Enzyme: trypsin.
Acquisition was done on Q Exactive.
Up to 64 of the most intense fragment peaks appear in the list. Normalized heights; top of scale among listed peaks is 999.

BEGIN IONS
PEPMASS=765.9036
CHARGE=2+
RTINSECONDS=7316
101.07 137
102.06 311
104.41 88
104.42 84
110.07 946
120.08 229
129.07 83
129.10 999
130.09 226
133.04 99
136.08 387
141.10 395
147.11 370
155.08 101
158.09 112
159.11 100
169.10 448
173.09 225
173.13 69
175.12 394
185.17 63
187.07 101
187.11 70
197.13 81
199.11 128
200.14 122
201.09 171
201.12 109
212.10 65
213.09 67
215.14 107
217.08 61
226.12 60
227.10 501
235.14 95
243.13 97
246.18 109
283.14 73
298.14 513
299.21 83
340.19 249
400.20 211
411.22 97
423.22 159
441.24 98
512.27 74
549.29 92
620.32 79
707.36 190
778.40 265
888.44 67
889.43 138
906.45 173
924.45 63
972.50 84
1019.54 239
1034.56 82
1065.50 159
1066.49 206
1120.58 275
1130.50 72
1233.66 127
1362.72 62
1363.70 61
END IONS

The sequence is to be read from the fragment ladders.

For precursor m/z 765.9036 and charge 2+: neutral mass 1529.793 Da.

y ladder (C-terminus first), start = water + proton (19.018):
y1 147.11: +128.09 = K
y2 246.18: +99.07 = V
y ion 549.29: +303.11 = a gap of unknown composition
y ion 620.32: +71.03 = A
y ion 707.36: +87.04 = S
y ion 778.40: +71.04 = A
y ion 906.45: +128.05 = Q
y ion 1019.54: +113.09 = L/I
y ion 1120.58: +101.04 = T
y ion 1233.66: +113.08 = L/I
y ion 1362.72: +129.06 = E
Subtract the last y ion from the whole peptide (MH+): 168.08 = possibly A + P

Beginning at a proton (1.007), read the b ions from the N-terminus:
b2 169.10: +168.09 = possibly A + P
b3 298.14: +129.04 = E
b4 411.22: +113.08 = L/I
b5 512.27: +101.05 = T

These singly charged ions give only part of the sequence: (168.09 Da)ELTLQASA(303.11 Da)VK. Each L may be isoleucine.

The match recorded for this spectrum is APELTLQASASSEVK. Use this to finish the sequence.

- AP: calculated 168.090, observed 168.09
- SSE: calculated 303.107, observed 303.11
The peptide's calculated mass is 1529.794 Da.

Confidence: firm
Peaks accounted for: imm(Q) 101.07, imm(E) 102.06, y1-H2O 129.10, y1-NH3 130.09, a2 141.10, y1 147.11, b2 169.10, y2 246.18, b3 298.14, PEL internal 340.19, b4 411.22, PELT internal 441.24, b5 512.27, y5 549.29, y6 620.32, y7 707.36, y8 778.40, y9-H2O 888.44, y9-NH3 889.43, y9 906.45, y10 1019.54, y11 1120.58, y12 1233.66, y13 1362.72